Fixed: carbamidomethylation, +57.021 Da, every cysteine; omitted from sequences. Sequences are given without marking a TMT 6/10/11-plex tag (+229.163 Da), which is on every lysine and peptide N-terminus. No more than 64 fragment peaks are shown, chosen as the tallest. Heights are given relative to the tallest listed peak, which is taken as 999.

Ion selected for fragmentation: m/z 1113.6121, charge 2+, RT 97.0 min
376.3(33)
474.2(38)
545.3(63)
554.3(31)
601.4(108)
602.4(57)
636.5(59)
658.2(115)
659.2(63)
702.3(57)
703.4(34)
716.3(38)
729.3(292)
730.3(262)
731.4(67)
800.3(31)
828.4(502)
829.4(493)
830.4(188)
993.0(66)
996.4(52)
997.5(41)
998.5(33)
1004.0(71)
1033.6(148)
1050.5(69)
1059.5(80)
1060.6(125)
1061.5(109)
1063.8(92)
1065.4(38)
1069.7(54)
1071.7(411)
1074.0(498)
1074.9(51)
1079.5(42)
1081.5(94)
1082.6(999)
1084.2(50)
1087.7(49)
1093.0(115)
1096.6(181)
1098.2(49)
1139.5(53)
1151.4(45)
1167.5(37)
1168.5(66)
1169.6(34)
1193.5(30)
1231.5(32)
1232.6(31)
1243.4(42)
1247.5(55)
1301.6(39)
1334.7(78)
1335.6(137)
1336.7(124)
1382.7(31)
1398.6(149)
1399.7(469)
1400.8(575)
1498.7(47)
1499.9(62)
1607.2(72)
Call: DEALAVPAGNPLM(+15.99)TPQK - strong
Monoisotopic mass: 2225.2131 Da | Error: -1.6 ppm | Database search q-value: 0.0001 | Measured neutral mass: 2225.210 Da
Interpreted peaks:
376.3(33) [y1+]
474.2(38) [b2+]
545.3(63) [b3+]
554.3(31) [unknown]
601.4(108) [y3+]
602.4(57) [y3+ iso1]
636.5(59) [unknown]
658.2(115) [b4+]
659.2(63) [b4+ iso1]
702.3(57) [y4+]
703.4(34) [y4+ iso1]
716.3(38) [unknown]
729.3(292) [b5+]
730.3(262) [unknown]
731.4(67) [unknown]
800.3(31) [a6+]
828.4(502) [b6+]
829.4(493) [unknown]
830.4(188) [unknown]
993.0(66) [unknown]
996.4(52) [b8+]
997.5(41) [b8+ iso1]
998.5(33) [unknown]
1004.0(71) [unknown]
1033.6(148) [unknown]
1050.5(69) [unknown]
1059.5(80) [y7+]
1060.6(125) [unknown]
1061.5(109) [unknown]
1063.8(92) [unknown]
1065.4(38) [unknown]
1069.7(54) [unknown]
1071.7(411) [unknown]
1074.0(498) [unknown]
1074.9(51) [unknown]
1079.5(42) [unknown]
1081.5(94) [unknown]
1082.6(999) [unknown]
1084.2(50) [unknown]
1087.7(49) [unknown]
1093.0(115) [unknown]
1096.6(181) [unknown]
1098.2(49) [unknown]
1139.5(53) [unknown]
1151.4(45) [unknown]
1167.5(37) [b10+]
1168.5(66) [unknown]
1169.6(34) [unknown]
1193.5(30) [unknown]
1231.5(32) [unknown]
1232.6(31) [unknown]
1243.4(42) [unknown]
1247.5(55) [unknown]
1301.6(39) [y10+]
1334.7(78) [unknown]
1335.6(137) [unknown]
1336.7(124) [unknown]
1382.7(31) [unknown]
1398.6(149) [y11+]
1399.7(469) [unknown]
1400.8(575) [unknown]
1498.7(47) [unknown]
1499.9(62) [unknown]
1607.2(72) [unknown]

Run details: The sample was taken from Mus musculus. The sample: strain: C57BL/6J background; material: hippocampus; time: postnatal day 20; extract: total proteome (phospho-enrichment flow-through), high-pH reversed-phase fraction; tmt mix: 5 control and 5 Ndr1/2 double knockout hippocampi; fraction: high-pH fraction 4. Cleaved with trypsin. Spectra were recorded on Orbitrap Eclipse using CID fragmentation. MS2 resolution: low (0.5 m/z tolerance).